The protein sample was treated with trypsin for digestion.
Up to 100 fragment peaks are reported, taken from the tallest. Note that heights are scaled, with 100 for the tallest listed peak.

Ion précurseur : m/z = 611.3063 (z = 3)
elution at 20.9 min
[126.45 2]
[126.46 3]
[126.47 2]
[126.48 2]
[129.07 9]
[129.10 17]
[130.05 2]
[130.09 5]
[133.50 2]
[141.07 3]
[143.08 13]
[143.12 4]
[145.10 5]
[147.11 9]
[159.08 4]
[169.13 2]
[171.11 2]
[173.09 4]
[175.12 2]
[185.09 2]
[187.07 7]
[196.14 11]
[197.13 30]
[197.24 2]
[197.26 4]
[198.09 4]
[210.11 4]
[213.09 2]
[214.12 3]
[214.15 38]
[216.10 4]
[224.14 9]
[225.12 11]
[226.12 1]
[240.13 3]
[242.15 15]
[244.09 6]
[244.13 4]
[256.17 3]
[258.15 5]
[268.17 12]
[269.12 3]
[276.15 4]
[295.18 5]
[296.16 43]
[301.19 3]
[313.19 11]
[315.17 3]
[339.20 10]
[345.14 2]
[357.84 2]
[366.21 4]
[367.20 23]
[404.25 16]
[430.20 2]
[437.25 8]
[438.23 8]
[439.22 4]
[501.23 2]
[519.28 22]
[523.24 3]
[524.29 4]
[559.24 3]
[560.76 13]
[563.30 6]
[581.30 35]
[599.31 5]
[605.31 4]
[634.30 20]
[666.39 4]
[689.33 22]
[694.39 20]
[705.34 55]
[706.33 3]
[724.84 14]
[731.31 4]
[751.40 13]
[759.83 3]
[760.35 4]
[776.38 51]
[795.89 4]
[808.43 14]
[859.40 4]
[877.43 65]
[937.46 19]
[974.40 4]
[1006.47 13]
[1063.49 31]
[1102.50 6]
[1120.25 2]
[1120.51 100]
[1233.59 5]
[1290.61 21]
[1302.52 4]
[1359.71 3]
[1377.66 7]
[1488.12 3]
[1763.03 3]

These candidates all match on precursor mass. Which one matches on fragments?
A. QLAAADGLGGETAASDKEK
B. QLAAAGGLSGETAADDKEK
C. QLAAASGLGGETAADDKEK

Answer: C

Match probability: 0.99
Peak identities: 129.10 y_1-H2O | 130.09 y_1-NH3 | 141.07 internal AS-H2O | 143.08 internal AA | 143.12 internal GL-CO | 145.10 internal TA-CO | 147.11 y_1 | 159.08 internal AS | 171.11 internal GL | 173.09 internal TA | 187.07 internal GE | 198.09 internal ASG-H2O | 214.12 internal AAA | 214.15 a_2 | 216.10 internal ASG | 224.14 b_2-H2O | 225.12 b_2-NH3 | 242.15 b_2 | 244.09 internal GGE | 244.13 internal DK | 256.17 internal LAA | 258.15 y_2-H2O | 276.15 y_2 | 295.18 b_3-H2O | 296.16 b_3-NH3 | 313.19 b_3 | 315.17 internal SGLG | 345.14 internal GGET | 366.21 b_4-H2O | 367.20 b_4-NH3 | 404.25 y_3 | 437.25 b_5-H2O | 438.23 b_5-NH3 | 439.22 y_8 2+ | 519.28 y_4 | 523.24 y_10-H2O 2+ | 524.29 b_6-H2O | 560.76 y_11 2+ | 581.30 b_7-H2O | 599.31 b_7 | 605.31 precursor-H2O 3+ | 634.30 y_5 | 689.33 y_14 2+ | 694.39 b_8-H2O | 705.34 y_6 | 724.84 y_15 2+ | 751.40 b_9-H2O | 760.35 y_16 2+ | 776.38 y_7 | 795.89 y_17 2+ | 808.43 b_10-H2O | 859.40 y_8-H2O | 877.43 y_8 | 937.46 b_11-H2O | 1006.47 y_9 | 1063.49 y_10 | 1102.50 y_11-H2O | 1120.51 y_11 | 1233.59 y_12 | 1290.61 y_13 | 1377.66 y_14